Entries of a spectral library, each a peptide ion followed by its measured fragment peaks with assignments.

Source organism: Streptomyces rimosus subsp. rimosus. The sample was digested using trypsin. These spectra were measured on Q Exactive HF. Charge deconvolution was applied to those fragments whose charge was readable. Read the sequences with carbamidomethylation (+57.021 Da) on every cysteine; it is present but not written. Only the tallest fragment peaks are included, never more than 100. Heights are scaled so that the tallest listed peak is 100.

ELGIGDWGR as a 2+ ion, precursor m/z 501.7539
70.066	65	?
72.082	34	?
74.060	4	?
84.045	8	immonium E-H2O
84.082	8	?
86.097	100	immonium L/I
87.056	2	?
98.097	2	?
100.112	6	?
101.072	9	?
102.056	8	a1
104.053	3	?
106.047	3	?
110.072	21	?
112.087	5	immonium R-NH3
115.087	5	?
116.071	7	?
116.107	6	?
120.081	30	?
127.087	3	?
129.066	4	?
129.103	16	?
130.065	6	?
130.086	5	?
131.118	3	?
136.076	9	?
141.066	2	?
141.102	4	?
143.119	19	?
147.113	14	?
155.082	2	?
157.097	2	?
157.133	3	?
158.093	10	y1-NH3
159.076	3	?
159.092	11	immonium W
169.097	5	?
169.134	12	?
171.113	6	?
173.092	2	?
173.129	2	?
175.120	71	y1
183.114	3	?
183.149	3	?
185.129	3	?
185.165	9	?
186.087	4	?
187.087	3	?
187.109	2	?
191.078	4	?
191.098	3	?
197.129	15	?
199.107	3	?
201.123	6	?
213.160	7	?
214.158	4	?
215.140	28	a2
217.134	5	?
218.150	3	?
225.123	11	b2-H2O
226.123	3	?
227.176	3	?
228.135	2	int(GIG)
229.118	2	?
229.155	2	?
232.140	3	y2
233.130	3	?
240.134	2	?
242.150	25	?
242.187	3	?
243.134	7	b2
244.166	4	?
245.187	3	?
255.169	5	?
260.198	28	?
271.177	8	?
272.180	9	?
273.120	7	?
273.183	15	?
288.203	14	?
300.156	4	b3
328.198	3	?
355.235	3	?
367.233	3	?
371.234	3	?
386.266	10	?
388.254	2	?
418.220	26	y3
467.259	3	?
484.217	2	?
484.340	2	?
485.274	3	?
529.346	4	?
552.839	7	?
590.271	29	y5
629.413	2	?
643.332	6	?
703.350	3	y6
760.375	22	y7
1105.660	4	?
ID confidence: 0.99

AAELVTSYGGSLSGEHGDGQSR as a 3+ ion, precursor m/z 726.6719
101.072	7	immonium Q
102.055	3	immonium E
110.072	12	immonium H
115.087	6	a2
127.087	3	?
129.103	14	?
136.076	13	immonium Y
143.082	8	b2
143.118	3	?
145.097	4	?
147.113	3	?
155.081	2	?
157.098	3	?
158.092	3	y1-NH3
169.097	2	?
173.092	4	?
173.129	2	?
175.119	26	y1
183.150	6	?
185.093	6	?
191.081	3	?
193.098	12	?
201.124	5	?
211.145	4	?
215.140	2	?
221.092	7	?
250.119	3	?
256.165	2	?
270.106	2	?
272.124	16	b3
278.114	5	?
283.141	3	?
288.204	5	?
326.172	12	?
337.156	4	?
347.135	2	?
357.213	3	a4
369.251	4	?
375.236	10	?
385.210	5	b4
447.232	5	y4
488.320	7	?
510.258	6	?
526.302	4	?
536.295	2	?
545.301	2	?
559.358	17	?
576.254	2	?
604.344	4	?
619.280	5	y6
659.294	6	?
673.310	56	?
687.284	4	?
696.418	30	?
705.388	3	?
709.357	6	?
709.850	5	?
713.441	3	?
718.368	9	?
730.323	3	?
756.336	5	y7
758.321	8	?
767.455	31	?
788.337	8	y16-H2O²⁺
792.429	3	?
797.353	2	y16²⁺
847.876	3	y17²⁺
848.366	3	?
893.469	6	?
895.376	6	?
904.511	18	?
913.514	3	?
942.405	3	y9
961.534	32	?
966.423	3	?
984.567	4	?
998.476	17	?
1029.429	3	?
1029.436	8	y10
1072.571	7	?
1079.512	5	?
1089.588	6	?
1142.517	3	y11
1170.612	2	?
1175.581	3	?
1176.620	7	?
1182.571	4	?
1215.628	5	?
1222.569	3	?
1233.648	21	?
1239.578	2	?
1286.574	2	y13
1323.608	4	?
1343.583	4	?
1343.597	7	y14
1396.707	5	?
1436.710	14	?
1453.735	100	?
1506.659	6	y15
1594.683	2	?
ID confidence: 0.99

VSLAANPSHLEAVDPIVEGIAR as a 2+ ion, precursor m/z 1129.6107
175.115	3	?
246.156	1	y2
272.159	2	int(SLA)
282.181	3	b3-H2O
300.191	2	b3
322.151	1	int(PSH)
325.188	2	?
343.194	3	?
371.229	3	b4
416.262	7	y4
424.257	1	b5-H2O
435.236	1	int(PSHL)
442.267	1	b5
511.289	1	?
521.275	1	?
538.301	1	b6-H2O
539.285	3	b6-NH3
545.305	3	y5
556.309	3	b6
564.278	2	int(PSHLE)
635.316	2	int(PSHLEA)
644.374	3	y6
665.328	1	?
723.369	1	b8-NH3
734.384	3	?
831.429	1	?
849.425	7	?
854.511	68	y8
859.445	2	b9-H2O
860.433	1	b9-NH3
877.454	7	b9
945.514	1	?
962.541	1	a10
969.538	10	y9
990.538	7	b10
1036.568	1	y20²⁺
1068.609	7	y10
1119.584	3	b11
1139.644	12	y11
1190.621	4	b12
1250.678	2	y12-H2O
1268.689	19	y12
1289.689	5	b13
1381.773	18	y13
1387.684	2	b14-NH3
1404.714	19	b14
1518.834	13	y14
1605.860	6	y15
1615.855	1	?
1684.903	3	y16-H2O
1702.915	45	y16
1713.926	1	b17
1799.940	2	y17-NH3
1816.964	11	y17
1842.968	1	b18
1887.996	4	y18
1959.034	4	y19
2073.108	3	?
2159.161	3	y21
2170.119	2	?
2223.190	2	?
2240.195	18	?
2258.222	100	prec
ID confidence: 0.99

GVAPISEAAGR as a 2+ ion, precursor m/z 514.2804
72.083	6	immonium V
74.062	1	?
84.047	2	?
84.083	3	?
86.093	1	?
86.099	28	immonium L/I
101.073	1	?
102.057	4	?
104.055	4	?
110.074	7	?
112.089	3	?
115.089	2	?
116.073	1	?
129.105	28	a2
130.089	1	?
136.078	2	?
141.105	9	?
147.114	2	?
155.082	2	?
157.085	1	?
157.098	42	b2
157.136	9	?
158.104	2	?
169.098	12	int(AP)
169.134	2	?
175.120	18	y1
183.114	6	int(IS-H2O)
183.150	38	int(PI-CO)
185.129	3	?
191.093	2	?
201.124	2	int(IS)
210.127	1	b3-H2O
211.145	13	int(PI)
212.104	3	?
215.117	1	y2-NH3
227.103	2	?
228.135	10	b3
230.117	1	?
232.141	4	y2
238.123	1	?
242.153	1	?
271.175	6	?
282.184	1	int(API)
284.124	2	?
288.123	1	?
288.203	2	?
298.180	4	?
303.179	3	y3
325.189	2	b4
341.222	1	?
374.216	11	y4
385.257	5	?
394.226	1	?
412.232	4	?
427.225	2	?
490.246	12	?
496.290	4	?
498.309	4	?
503.259	8	y5
505.285	2	?
505.779	1	?
531.256	1	?
572.282	2	y6-H2O
590.290	81	y6
610.334	2	?
638.326	5	?
647.294	3	?
676.309	1	?
685.360	1	y7-H2O
687.343	4	?
703.375	26	y7
711.288	2	?
739.376	2	?
767.367	3	?
771.426	2	?
773.365	4	?
778.335	4	?
782.420	4	y8-H2O
783.400	1	y8-NH3
800.428	100	y8
842.325	2	?
871.464	15	y9
1027.599	32	?
ID confidence: 0.99